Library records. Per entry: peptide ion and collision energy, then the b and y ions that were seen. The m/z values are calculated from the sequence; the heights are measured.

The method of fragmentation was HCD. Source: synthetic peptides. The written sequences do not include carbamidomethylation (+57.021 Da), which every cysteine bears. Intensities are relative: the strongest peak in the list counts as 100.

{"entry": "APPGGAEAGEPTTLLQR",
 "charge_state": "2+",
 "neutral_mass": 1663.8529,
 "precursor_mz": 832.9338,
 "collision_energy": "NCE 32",
 "MZ": [169.0972, 175.1190, 266.1499, 303.1775, 323.1714, 380.1928, 416.2616, 451.2299, 529.3456, 580.2725, 630.3933, 651.3097, 748.8888, 797.4152, 828.4938, 837.3737, 957.5364, 1014.5579, 1085.5950, 1214.6376, 1285.6747, 1342.6962, 1399.7175, 1496.7704],
 "rel_int": [22, 4, 2, 2, 2, 5, 3, 4, 1, 6, 2, 4, 21, 100, 27, 4, 4, 17, 15, 9, 4, 5, 10, 58],
 "assignment": ["b2", "y1", "b3", "y2", "b4", "b5", "y3", "b6", "y4", "b7", "y5", "b8", "y15 2+", "y16 2+", "y7", "b10", "y8", "y9", "y10", "y11", "y12", "y13", "y14", "y15"]}

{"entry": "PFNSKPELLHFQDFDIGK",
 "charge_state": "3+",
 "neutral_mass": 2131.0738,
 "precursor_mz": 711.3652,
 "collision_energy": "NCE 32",
 "MZ": [147.1128, 204.1343, 245.1284, 317.2183, 359.1714, 432.2453, 446.2034, 553.7669, 574.2984, 579.3137, 582.3140, 610.3090, 655.8482, 694.3406, 719.8775, 731.3723, 777.3910, 779.8986, 822.3992, 843.9461, 887.4622, 908.4387, 944.4836, 969.4677, 1018.0178, 1026.5619, 1106.5265, 1163.6207, 1219.6106, 1558.7900],
 "rel_int": [62, 100, 55, 92, 47, 11, 17, 47, 40, 23, 23, 6, 6, 23, 9, 9, 17, 87, 23, 17, 11, 55, 45, 64, 17, 21, 47, 9, 9, 36],
 "assignment": ["y1", "y2", "b2", "y3", "b3", "y4", "b4", "y9 2+", "b5", "y5", "b10 2+", "y10 2+", "b11 2+", "y6", "b12 2+", "y12 2+", "b13 2+", "y13 2+", "y7", "y14 2+", "y15 2+", "b15 2+", "y16 2+", "y8", "y17 2+", "b9", "y9", "b10", "y10", "y13"]}

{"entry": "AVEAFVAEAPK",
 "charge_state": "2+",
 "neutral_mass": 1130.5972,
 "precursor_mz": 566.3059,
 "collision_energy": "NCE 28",
 "MZ": [147.1128, 171.1128, 244.1656, 300.1554, 307.6790, 315.2027, 371.1925, 381.2133, 444.2453, 481.2531, 515.2824, 518.2609, 530.7873, 614.3508, 617.3293, 688.3665, 761.4192, 832.4564, 961.4989],
 "rel_int": [3, 95, 30, 42, 1, 23, 23, 7, 16, 3, 60, 15, 2, 49, 3, 2, 64, 63, 100],
 "assignment": ["y1", "b2", "y2", "b3", "y6 2+", "y3", "b4", "y7 2+", "y4", "y9 2+", "y5", "b5", "y10 2+", "y6", "b6", "b7", "y7", "y8", "y9"]}

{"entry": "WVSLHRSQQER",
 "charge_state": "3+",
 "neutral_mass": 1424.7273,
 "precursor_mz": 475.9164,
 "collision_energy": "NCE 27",
 "MZ": [175.1190, 286.1550, 402.2096, 470.7390, 527.2811, 561.7938, 570.7971, 620.3312],
 "rel_int": [2, 5, 2, 6, 4, 1, 100, 26],
 "assignment": ["y1", "b2", "y6 2+", "y7 2+", "y8 2+", "b9 2+", "y9 2+", "y10 2+"]}

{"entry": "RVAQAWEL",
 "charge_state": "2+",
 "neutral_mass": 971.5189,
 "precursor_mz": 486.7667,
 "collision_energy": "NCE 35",
 "MZ": [132.1019, 228.1399, 261.1445, 327.2139, 356.6981, 421.2194, 455.2725, 526.3096, 712.3889, 841.4315],
 "rel_int": [15, 2, 100, 1, 1, 1, 9, 30, 19, 12],
 "assignment": ["y1", "b4 2+", "y2", "b3", "b6 2+", "b7 2+", "b4", "b5", "b6", "b7"]}

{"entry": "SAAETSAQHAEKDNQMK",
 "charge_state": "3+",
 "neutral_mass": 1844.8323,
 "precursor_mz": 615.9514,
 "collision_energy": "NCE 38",
 "MZ": [147.1128, 159.0764, 230.1135, 278.1533, 359.1561, 406.2119, 442.1989, 460.2038, 520.2548, 550.7613, 606.2862, 614.7906, 635.2817, 650.3091, 693.8251, 744.3490, 746.3315, 763.3767, 808.8703, 844.3889, 892.4193, 954.4276, 963.4564, 1083.4701, 1100.5153, 1211.5651, 1228.5739, 1299.6110],
 "rel_int": [12, 100, 26, 18, 3, 3, 5, 4, 19, 20, 15, 5, 12, 14, 20, 32, 3, 14, 11, 15, 15, 4, 30, 5, 22, 7, 3, 1],
 "assignment": ["y1", "b2", "b3", "y2", "b4", "y3", "b9 2+", "b5", "y4", "y9 2+", "b12 2+", "y10 2+", "y5", "y11 2+", "y12 2+", "y13 2+", "b8", "y6", "y14 2+", "y15 2+", "y7", "b10", "y8", "b11", "y9", "b12", "y10", "y11"]}

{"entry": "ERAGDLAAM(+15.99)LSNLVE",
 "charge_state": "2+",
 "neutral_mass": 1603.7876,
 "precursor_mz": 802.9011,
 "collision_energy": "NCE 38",
 "MZ": [148.0604, 247.1288, 286.1510, 357.1881, 360.2129, 392.7010, 414.2096, 466.2187, 522.7607, 529.2365, 566.2768, 623.2982, 642.3206, 679.8403, 713.3577, 738.3798, 784.3948, 931.4302, 1044.5143, 1131.5463, 1245.5892, 1358.6732],
 "rel_int": [34, 45, 9, 20, 2, 54, 3, 66, 9, 70, 11, 5, 25, 21, 57, 2, 100, 74, 12, 7, 24, 5],
 "assignment": ["y1", "y2", "b2", "b3", "y3", "b8 2+", "b4", "b9 2+", "b10 2+", "b5", "b11 2+", "b12 2+", "b6", "b13 2+", "b7", "y14 2+", "b8", "b9", "b10", "b11", "b12", "b13"]}

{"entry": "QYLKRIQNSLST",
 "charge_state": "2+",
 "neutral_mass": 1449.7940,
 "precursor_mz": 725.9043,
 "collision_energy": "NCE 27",
 "MZ": [120.0655, 207.0975, 292.1292, 405.2133, 522.8011, 566.3171, 580.3433, 622.8591, 661.8750, 666.3751, 689.4093, 802.4934, 918.5003, 930.5519, 1044.5948, 1046.5953, 1131.6270, 1159.6793, 1244.7109],
 "rel_int": [7, 27, 40, 20, 20, 33, 13, 93, 20, 100, 7, 13, 27, 33, 13, 33, 7, 47, 13],
 "assignment": ["y1", "y2", "b2", "b3", "b8 2+", "b9 2+", "y10 2+", "b10 2+", "y11 2+", "b11 2+", "b5", "b6", "y8", "b7", "b8", "y9", "b9", "y10", "b10"]}

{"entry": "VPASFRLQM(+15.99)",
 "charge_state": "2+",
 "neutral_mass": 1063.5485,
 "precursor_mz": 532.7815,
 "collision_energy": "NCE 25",
 "MZ": [166.0532, 197.1284, 268.1656, 355.1976, 434.7209, 450.2585, 483.2473, 563.2970, 710.3654, 797.3975, 868.4346, 899.5098, 965.4873],
 "rel_int": [4, 7, 3, 1, 1, 2, 100, 1, 4, 12, 22, 3, 8],
 "assignment": ["y1", "b2", "b3", "b4", "y7 2+", "b8 2+", "y8 2+", "y4", "y5", "y6", "y7", "b8", "y8"]}

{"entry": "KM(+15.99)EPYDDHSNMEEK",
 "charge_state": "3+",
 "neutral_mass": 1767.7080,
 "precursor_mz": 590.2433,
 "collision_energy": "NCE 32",
 "MZ": [147.1128, 203.1026, 276.1554, 405.1802, 437.6898, 495.2033, 516.7082, 536.2385, 552.7167, 617.2457, 634.2484, 650.2814, 682.7659, 737.3134, 747.2872, 780.3232, 811.8085, 820.8138, 874.3723, 895.3502, 989.3993, 1104.4263, 1364.5245],
 "rel_int": [53, 23, 48, 18, 32, 40, 13, 11, 10, 35, 10, 14, 100, 64, 39, 22, 18, 19, 13, 20, 11, 13, 14],
 "assignment": ["y1", "y3 2+", "y2", "b3", "y7 2+", "y8 2+", "b8 2+", "y4", "y9 2+", "b10 2+", "y10 2+", "y5", "b11 2+", "y6", "b12 2+", "b6", "b13 2+", "y13 2+", "y7", "b7", "y8", "y9", "b11"]}

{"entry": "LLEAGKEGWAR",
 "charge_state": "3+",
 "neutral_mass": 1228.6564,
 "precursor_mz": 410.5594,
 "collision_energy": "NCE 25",
 "MZ": [175.1190, 227.1754, 246.1561, 356.2180, 373.7008, 402.2116, 432.2354, 437.7301, 489.2568, 502.2514, 558.7935, 618.2994, 746.3944, 803.4158, 874.4530],
 "rel_int": [3, 18, 3, 2, 3, 16, 3, 39, 17, 100, 54, 22, 2, 8, 5],
 "assignment": ["y1", "b2", "y2", "b3", "y6 2+", "y7 2+", "y3", "y8 2+", "y4", "y9 2+", "y10 2+", "y5", "y6", "y7", "y8"]}

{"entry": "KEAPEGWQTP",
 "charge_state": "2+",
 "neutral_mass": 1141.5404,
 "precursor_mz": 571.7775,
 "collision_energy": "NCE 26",
 "MZ": [116.0706, 217.1183, 258.1448, 329.1819, 345.1768, 399.6927, 426.2347, 463.7220, 514.2458, 555.2773, 612.2988, 798.3781, 814.3730, 885.4101, 926.4366, 1027.4844],
 "rel_int": [100, 55, 3, 28, 3, 11, 2, 14, 58, 13, 10, 26, 9, 2, 49, 69],
 "assignment": ["y1", "y2", "b2", "b3", "y3", "b7 2+", "b4", "b8 2+", "b9 2+", "b5", "b6", "b7", "y7", "y8", "b8", "b9"]}

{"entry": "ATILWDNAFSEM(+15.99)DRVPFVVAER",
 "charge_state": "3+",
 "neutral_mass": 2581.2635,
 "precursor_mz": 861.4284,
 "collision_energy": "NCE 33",
 "MZ": [173.0921, 175.1190, 286.1761, 304.1616, 375.1987, 399.2602, 409.2320, 474.2671, 536.8167, 573.3355, 585.3395, 594.3302, 667.8479, 700.3665, 720.4039, 732.3692, 775.8852, 817.4567, 849.4194, 884.9380, 885.4465, 916.5251, 941.9595, 999.4729, 1072.6262, 1092.5126, 1149.0546, 1205.5967],
 "rel_int": [27, 54, 44, 5, 5, 17, 5, 7, 44, 5, 5, 10, 12, 10, 2, 5, 22, 76, 37, 24, 12, 12, 61, 85, 12, 100, 51, 5],
 "assignment": ["b2", "y1", "b3", "y2", "y3", "b4", "y7 2+", "y4", "y9 2+", "y5", "b5", "y10 2+", "y11 2+", "b6", "y6", "y12 2+", "y13 2+", "y7", "y14 2+", "y15 2+", "b8", "y8", "y16 2+", "y17 2+", "y9", "y18 2+", "y19 2+", "y20 2+"]}